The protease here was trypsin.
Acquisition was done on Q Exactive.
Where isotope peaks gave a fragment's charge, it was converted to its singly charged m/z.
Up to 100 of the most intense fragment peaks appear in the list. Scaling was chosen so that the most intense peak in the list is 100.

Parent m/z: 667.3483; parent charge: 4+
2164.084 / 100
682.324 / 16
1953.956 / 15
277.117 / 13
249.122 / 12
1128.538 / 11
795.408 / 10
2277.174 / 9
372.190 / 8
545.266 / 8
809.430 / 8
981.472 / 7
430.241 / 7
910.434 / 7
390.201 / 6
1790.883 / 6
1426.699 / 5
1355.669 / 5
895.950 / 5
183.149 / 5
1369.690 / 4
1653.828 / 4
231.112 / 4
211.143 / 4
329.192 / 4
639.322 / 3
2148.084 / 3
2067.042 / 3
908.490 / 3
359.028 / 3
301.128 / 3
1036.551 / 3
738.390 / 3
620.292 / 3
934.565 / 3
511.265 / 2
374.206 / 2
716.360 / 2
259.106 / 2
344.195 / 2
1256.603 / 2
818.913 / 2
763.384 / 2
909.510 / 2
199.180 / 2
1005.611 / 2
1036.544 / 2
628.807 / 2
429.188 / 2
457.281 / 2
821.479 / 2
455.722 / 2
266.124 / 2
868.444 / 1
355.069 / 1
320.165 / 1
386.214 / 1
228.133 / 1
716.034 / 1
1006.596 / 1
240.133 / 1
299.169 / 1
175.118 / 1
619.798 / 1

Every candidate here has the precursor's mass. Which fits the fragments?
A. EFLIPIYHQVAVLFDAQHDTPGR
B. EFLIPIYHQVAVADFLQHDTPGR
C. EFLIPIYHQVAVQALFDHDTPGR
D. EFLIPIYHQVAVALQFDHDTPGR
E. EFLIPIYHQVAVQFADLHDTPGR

Answer: E
Matches (b and y ions) = 19 for A, 19 for B, 20 for C, 19 for D and 24 for E.

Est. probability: 99%
What each peak is: y1+ at 175.118; y3+ at 329.192; y4+ at 430.241; y5+ at 545.266; y6+ at 682.324; y7+ at 795.408; y8+ at 910.434; y8++ at 455.722; y9+ at 981.472; y10+ at 1128.538; y11+ at 1256.603; y11++ at 628.807; y12+ at 1355.669; y13+ at 1426.699; y14++ at 763.384; y15+ at 1653.828; y16+ at 1790.883; y16++ at 895.950; y17+ at 1953.956; y18+ at 2067.042; y19+ at 2164.084; y20+ at 2277.174; b2+ at 277.117; b3+ at 390.201; y11-H2O++ at 619.798; y11-NH3++ at 620.292; y15-NH3++ at 818.913; b2-H2O+ at 259.106; b3-H2O+ at 372.190; a2+ at 249.122; int(IP-CO) at 183.149; int(IP) at 211.143; int(QV) at 228.133; int(HQ) at 266.124; int(QVA) at 299.169; int(YH) at 301.128; int(PIY) at 374.206; int(YHQ) at 429.188; int(PIYH) at 511.265; int(PIYHQ) at 639.322; int(PIYHQV) at 738.390